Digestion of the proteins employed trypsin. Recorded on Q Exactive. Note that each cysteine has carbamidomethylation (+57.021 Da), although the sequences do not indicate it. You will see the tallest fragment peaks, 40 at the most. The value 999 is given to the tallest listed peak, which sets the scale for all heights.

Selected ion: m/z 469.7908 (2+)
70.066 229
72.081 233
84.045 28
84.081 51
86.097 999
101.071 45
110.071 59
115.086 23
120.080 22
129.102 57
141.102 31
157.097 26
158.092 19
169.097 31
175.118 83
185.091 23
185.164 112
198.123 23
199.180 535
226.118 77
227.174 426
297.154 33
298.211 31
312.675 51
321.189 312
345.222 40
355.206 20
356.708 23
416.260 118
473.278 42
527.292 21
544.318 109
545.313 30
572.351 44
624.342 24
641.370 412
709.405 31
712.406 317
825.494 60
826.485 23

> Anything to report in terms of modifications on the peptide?
Nope.

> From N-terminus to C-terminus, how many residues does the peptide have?
9 residues long.

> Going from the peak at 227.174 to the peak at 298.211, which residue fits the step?
The difference is 71.037, which corresponds to alanine (A), residue mass 71.037.

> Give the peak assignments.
{"y1": 175.12, "y3": 345.22, "y4": 416.26, "y5": 544.32, "y6": 641.37, "y6^2": 321.19, "y7": 712.41, "y7^2": 356.71, "y8": 825.49, "b2": 227.17, "b3": 298.21, "y1-NH3": 158.09, "y5-NH3": 527.29, "y6-NH3": 624.34, "y6-NH3^2": 312.68, "a2": 199.18, "internal-AP-CO": 141.10, "internal-AP": 169.10, "internal-PQ-CO": 198.12, "internal-PQ": 226.12, "internal-APQ": 297.15, "Imm-P": 70.07, "Imm-Q-NH3": 84.05, "Imm-L/I": 86.10, "Imm-Q": 101.07}

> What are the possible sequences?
{"ILAPQAGLR": "secure"}

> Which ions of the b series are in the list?
b2 and b3.

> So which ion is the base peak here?
That's Imm-L/I at m/z 86.097, in other words the immonium ion of leucine or isoleucine.

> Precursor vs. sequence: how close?
The m/z should be 469.7927 in theory, so the error is -4.1 ppm.